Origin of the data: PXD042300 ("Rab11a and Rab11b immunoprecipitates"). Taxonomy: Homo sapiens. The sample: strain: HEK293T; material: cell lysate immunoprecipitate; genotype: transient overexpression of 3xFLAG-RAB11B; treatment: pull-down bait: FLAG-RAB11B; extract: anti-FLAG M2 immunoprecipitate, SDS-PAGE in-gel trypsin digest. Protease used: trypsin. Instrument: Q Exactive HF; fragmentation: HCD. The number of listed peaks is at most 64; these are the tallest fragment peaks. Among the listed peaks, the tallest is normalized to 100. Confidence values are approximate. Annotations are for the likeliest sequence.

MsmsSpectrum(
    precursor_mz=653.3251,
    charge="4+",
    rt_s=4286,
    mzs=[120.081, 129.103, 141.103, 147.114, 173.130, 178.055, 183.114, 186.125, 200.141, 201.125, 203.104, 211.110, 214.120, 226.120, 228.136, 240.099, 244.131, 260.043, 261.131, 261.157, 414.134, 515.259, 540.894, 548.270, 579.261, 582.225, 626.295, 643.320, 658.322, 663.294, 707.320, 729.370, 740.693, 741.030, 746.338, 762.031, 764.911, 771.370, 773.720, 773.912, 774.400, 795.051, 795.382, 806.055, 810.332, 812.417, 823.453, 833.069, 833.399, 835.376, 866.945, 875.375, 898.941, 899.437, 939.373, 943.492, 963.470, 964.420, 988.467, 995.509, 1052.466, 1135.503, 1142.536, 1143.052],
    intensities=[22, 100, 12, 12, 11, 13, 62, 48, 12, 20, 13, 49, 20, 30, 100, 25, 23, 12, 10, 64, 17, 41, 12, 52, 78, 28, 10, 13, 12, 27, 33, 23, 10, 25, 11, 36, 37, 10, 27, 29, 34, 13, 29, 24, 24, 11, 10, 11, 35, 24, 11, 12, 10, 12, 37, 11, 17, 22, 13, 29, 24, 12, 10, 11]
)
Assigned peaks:
ion	m/z
y1 +K	147.114
y2 +N	261.157
y5 +GTE	548.270
y6 +D	663.294
y7 +M(+15.99)	810.332
y8 +E	939.373
y9 +I	1052.466
y15++	898.941
y16++ +E	963.470
y19++ +TEQ	1142.536
y19+++	762.031
y20+++ +V	795.051
y21+++ +N	833.069
b2 +LN	228.136
b19+++	741.030
y1-H2O	129.103
y2-NH3	244.131
y7-CH4SO	746.338
y8-CH4SO	875.375
y9-CH4SO	988.467
y10-CH4SO	1135.503
y15-CH4SO++	866.945
b2-NH3	211.110
a2	200.141
y20+++ isotope	795.382
y15++ isotope	899.437
Suggested sequence: LNVTEQEKIDKLM(+15.99)IEM(+15.99)DGTENK
Est. probability: 99%
Calculated mass: 2609.2564 Da
Precursor mass error: +5.7 ppm
Share of listed intensity explained: 46%
Backbone bonds with an ion: 13 of 21
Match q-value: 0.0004
Taxon: Homo sapiens
Observed mass: 2609.271 Da
Residues the ladder does not order: T4-Q6, K8-M13, G18-T19